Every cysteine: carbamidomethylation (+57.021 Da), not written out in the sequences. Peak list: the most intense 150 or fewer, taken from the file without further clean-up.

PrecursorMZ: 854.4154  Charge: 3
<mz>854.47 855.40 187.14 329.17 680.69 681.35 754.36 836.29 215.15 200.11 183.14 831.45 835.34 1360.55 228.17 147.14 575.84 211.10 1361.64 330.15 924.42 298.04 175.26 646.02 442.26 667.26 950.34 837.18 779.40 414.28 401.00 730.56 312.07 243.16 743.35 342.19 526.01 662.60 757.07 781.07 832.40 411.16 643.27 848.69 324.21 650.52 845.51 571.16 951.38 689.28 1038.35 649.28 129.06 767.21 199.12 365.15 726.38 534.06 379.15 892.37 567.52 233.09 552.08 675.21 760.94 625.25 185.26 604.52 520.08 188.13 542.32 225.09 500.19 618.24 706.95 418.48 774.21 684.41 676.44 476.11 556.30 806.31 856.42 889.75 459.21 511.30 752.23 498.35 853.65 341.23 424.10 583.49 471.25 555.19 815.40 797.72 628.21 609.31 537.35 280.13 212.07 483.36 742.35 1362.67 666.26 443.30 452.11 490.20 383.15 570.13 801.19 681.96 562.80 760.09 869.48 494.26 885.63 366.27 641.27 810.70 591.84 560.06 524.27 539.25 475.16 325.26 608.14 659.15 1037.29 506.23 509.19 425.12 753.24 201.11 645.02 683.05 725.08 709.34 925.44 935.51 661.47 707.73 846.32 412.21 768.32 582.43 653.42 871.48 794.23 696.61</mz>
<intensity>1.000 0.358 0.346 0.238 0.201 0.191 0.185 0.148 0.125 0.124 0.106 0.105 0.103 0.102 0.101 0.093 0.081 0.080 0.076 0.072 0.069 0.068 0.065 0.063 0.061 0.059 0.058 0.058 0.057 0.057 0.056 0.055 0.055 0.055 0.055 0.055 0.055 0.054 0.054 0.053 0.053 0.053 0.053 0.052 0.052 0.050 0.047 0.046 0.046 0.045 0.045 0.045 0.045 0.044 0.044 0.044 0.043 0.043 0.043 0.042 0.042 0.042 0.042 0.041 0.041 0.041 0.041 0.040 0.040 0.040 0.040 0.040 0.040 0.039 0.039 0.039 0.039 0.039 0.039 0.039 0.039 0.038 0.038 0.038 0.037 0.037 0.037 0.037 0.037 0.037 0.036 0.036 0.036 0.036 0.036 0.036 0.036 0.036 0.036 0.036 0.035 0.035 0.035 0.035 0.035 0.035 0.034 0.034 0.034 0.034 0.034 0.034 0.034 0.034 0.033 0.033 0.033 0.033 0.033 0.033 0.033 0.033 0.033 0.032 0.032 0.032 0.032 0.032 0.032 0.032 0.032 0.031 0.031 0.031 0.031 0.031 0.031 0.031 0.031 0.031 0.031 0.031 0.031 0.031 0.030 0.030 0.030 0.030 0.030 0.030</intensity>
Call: TININQTDTTVPLLSDCAEYHR (confidence 99%)
Mods: only the fixed ones; Formula: C108H173N31O39S; Monoisotopic mass: 2560.2228 Da; Mass error: +0.6 ppm; Matched intensity: 20%; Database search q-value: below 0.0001; Neutral mass: 2560.224 Da
Peak assignments:
475.16  y_3
835.34  y_6
950.34  y_7
1360.55  y_11
680.69  y_11(2+)
730.56  y_12(2+)
781.07  y_13(2+)
831.45  y_14(2+)
215.15  b_2
329.17  b_3
442.26  b_4
556.30  b_5
684.41  b_6
539.25  b_5-NH3
187.14  a_2
754.36  b_14-H2O(2+) or b_14-NH3(2+)
1361.64  y_11 iso1

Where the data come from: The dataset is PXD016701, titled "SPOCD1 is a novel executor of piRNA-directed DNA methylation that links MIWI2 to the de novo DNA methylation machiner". Source species: Mus musculus. Experimental condition: material: foetal testis; time: embryonic day 16.5; genotype: wild type; treatment: benzonase; extract: anti-HA immunoprecipitation. Protein cleavage by trypsin. Fragmentation: HCD; instrument: Orbitrap Fusion Lumos. Fragment masses are of low resolution, good to about 0.5 m/z.